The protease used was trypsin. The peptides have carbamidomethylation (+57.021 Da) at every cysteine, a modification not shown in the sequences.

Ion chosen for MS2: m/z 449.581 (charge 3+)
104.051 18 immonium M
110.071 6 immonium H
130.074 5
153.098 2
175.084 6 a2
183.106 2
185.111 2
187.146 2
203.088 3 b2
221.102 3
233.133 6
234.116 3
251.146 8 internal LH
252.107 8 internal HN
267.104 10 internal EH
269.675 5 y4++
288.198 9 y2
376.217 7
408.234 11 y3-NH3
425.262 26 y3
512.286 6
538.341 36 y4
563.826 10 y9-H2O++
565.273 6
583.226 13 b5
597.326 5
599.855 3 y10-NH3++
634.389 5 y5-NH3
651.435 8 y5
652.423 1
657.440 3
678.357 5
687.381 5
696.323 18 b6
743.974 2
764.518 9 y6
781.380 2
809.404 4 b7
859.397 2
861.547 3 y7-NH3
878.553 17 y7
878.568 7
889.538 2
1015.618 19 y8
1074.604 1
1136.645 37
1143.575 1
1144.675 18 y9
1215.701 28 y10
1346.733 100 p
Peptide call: MAEHNLLLHLR
Confidence: secure
Chemical formula: C59H99N19O15S
Calculated monoisotopic mass: 1345.7289 Da
Intensity explained: 77%
Backbone bonds with an ion: 9 of 10
Precursor neutral mass: 1345.721 Da